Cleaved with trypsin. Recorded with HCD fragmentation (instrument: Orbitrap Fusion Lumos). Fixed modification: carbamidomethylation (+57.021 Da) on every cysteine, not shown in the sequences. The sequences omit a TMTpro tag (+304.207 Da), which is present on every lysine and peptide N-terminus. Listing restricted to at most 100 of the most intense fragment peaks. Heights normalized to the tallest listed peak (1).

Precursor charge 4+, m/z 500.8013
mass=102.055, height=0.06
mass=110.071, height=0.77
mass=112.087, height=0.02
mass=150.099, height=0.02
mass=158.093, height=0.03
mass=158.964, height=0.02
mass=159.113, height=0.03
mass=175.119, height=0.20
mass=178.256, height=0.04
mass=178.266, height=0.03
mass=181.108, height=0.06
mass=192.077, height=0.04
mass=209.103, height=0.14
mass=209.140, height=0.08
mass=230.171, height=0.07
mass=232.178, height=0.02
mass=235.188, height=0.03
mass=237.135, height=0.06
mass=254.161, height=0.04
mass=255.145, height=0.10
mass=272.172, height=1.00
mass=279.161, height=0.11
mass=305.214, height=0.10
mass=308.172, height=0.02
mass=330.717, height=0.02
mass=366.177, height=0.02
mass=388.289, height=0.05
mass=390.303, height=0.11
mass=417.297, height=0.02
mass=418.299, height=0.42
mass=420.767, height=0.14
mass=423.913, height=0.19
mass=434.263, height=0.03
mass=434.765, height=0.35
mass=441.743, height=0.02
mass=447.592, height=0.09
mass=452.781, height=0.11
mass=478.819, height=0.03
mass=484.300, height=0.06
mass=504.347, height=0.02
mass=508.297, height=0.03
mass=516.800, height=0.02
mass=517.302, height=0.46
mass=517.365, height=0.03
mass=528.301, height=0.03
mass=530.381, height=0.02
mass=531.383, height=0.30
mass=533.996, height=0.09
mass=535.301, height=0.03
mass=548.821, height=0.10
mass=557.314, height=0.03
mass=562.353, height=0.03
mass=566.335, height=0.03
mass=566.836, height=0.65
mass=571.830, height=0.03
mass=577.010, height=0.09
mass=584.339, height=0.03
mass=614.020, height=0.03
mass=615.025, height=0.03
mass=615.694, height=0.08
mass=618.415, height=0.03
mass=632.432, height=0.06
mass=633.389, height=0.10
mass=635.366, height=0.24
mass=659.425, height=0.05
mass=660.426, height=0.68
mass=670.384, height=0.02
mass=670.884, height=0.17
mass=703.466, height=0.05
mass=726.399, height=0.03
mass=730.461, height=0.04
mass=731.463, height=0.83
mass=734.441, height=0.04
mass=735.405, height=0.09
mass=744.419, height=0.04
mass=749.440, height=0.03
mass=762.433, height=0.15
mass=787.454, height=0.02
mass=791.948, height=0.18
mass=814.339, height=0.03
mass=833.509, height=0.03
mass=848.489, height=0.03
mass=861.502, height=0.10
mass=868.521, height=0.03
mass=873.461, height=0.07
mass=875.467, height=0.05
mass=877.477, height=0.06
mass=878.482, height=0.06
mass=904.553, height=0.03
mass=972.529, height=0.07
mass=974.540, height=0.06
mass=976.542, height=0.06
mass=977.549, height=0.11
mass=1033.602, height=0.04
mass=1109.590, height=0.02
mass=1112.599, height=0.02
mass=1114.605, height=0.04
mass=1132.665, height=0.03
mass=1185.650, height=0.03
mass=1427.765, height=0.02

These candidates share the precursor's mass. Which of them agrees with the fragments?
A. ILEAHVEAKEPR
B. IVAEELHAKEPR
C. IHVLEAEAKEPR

A, namely ILEAHVEAKEPR.

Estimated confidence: very high
Peaks accounted for: [(102.055, "imm E"), (110.071, "imm H"), (112.087, "imm R-NH3"), (158.093, "y1-NH3"), (175.119, "y1"), (181.108, "int(AH-CO)"), (209.103, "int(AH)"), (209.140, "int(HV-CO)"), (237.135, "int(HV)"), (254.161, "y2-H2O"), (255.145, "y2-NH3"), (272.172, "y2"), (305.214, "whole tag"), (308.172, "int(AHV)"), (366.177, "int(HVE)"), (390.303, "a1"), (418.299, "b1"), (423.913, "y8^3"), (434.765, "b5^2"), (447.592, "y9^3"), (452.781, "y5^2"), (484.300, "b6^2"), (504.347, "int(AK)"), (508.297, "y6-H2O^2"), (517.302, "y6^2"), (528.301, "y11^3"), (531.383, "b2"), (533.996, "b9^3"), (548.821, "b7^2"), (562.353, "int(KE)"), (566.836, "y7^2"), (577.010, "b10^3"), (584.339, "b8^2"), (632.432, "a3"), (633.389, "int(EAK)"), (635.366, "y8^2"), (660.426, "b3"), (670.884, "y9^2"), (703.466, "a4"), (726.399, "y10-H2O^2"), (731.463, "b4"), (735.405, "y10^2"), (762.433, "int(EAKE)"), (791.948, "y11^2"), (833.509, "y4"), (868.521, "b5"), (904.553, "y5"), (1033.602, "y6"), (1132.665, "y7")]